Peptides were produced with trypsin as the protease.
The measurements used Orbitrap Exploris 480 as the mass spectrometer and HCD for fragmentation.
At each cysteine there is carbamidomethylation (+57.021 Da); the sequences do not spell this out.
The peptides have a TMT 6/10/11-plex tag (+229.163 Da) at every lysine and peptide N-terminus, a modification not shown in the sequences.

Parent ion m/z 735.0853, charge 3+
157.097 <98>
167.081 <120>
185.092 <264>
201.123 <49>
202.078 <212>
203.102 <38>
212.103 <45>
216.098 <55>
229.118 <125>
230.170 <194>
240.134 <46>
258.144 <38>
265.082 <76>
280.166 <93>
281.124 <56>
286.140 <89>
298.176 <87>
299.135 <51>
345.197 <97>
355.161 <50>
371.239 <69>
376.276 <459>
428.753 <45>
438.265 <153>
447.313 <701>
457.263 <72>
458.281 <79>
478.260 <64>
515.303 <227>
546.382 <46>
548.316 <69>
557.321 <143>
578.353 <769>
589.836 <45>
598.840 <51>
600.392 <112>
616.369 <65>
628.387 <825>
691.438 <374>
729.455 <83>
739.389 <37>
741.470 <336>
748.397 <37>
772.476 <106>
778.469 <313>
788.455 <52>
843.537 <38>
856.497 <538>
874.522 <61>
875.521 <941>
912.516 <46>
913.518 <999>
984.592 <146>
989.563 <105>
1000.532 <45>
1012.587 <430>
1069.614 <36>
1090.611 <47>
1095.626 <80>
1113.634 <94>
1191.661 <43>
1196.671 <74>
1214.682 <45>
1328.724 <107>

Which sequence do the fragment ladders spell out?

The precursor appears at m/z 735.0853 with charge 3+; its neutral mass is 2202.234 Da.

y series from the C-terminal end, starting value H2O + H+ (19.018):
y1 376.276: +357.258 = K(+229.16)
y2 447.313: +71.037 = A
y3 578.353: +131.040 = M
y4 691.438: +113.085 = L/I
y5 778.469: +87.031 = S
y6 875.521: +97.052 = P
y7 989.563: +114.042 = N
y8 1090.611: +101.048 = T
y9 1191.661: +101.050 = T
Delta mass, final y ion to intact peptide (MH+): 1011.58 = a gap, left open

b fragments, read from the N-terminus, starting with one proton (1.007):
b1 345.197: +344.190 = D with the terminal +229.16
b2 458.281: +113.084 = L/I
b3 515.303: +57.022 = G
b4 628.387: +113.084 = L/I
b5 741.470: +113.083 = L/I
b6 856.497: +115.027 = D
b7 913.518: +57.021 = G
b8 1012.587: +99.069 = V
b9 1113.634: +101.047 = T
b10 1214.682: +101.048 = T
b11 1328.724: +114.042 = N

The assignment is DLGILDGVTTNPSLMAK, and calculation gives its mass as 2202.234 Da. Caveat: nothing in these steps tells L from I.

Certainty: 99%
What each peak is:
  913.518 b7
  875.521 y6
  628.387 b4
  578.353 y3
  447.313 y2
  856.497 b6
  376.276 y1
  1012.587 b8
  691.438 y4
  741.470 b5
  778.469 y5
  185.092 PS internal
  515.303 b3
  230.170 whole tag
  438.265 y6 2+
  984.592 a8
  229.118 LD internal
  167.081 PS-H2O internal
  600.392 a4
  1328.724 b11
  989.563 y7
  157.097 GV internal
  345.197 b1
  1113.634 b9
  280.166 PSL-H2O internal
  286.140 LDG internal
  298.176 PSL internal
  1095.626 b9-H2O
  458.281 b2
  1196.671 b10-H2O
  281.124 NPS-H2O internal
  216.098 TN internal
  299.135 NPS internal
  201.123 VT internal
  1090.611 y8
  240.134 GVT-H2O internal
  212.103 NP internal
  1214.682 b10
  1191.661 y9
  258.144 GVT internal
  203.102 TT internal
Likely also present: IMAALLENNQTPEGIK (3+), giving y3 546.382, b4 616.369, b5 729.455, y5 772.476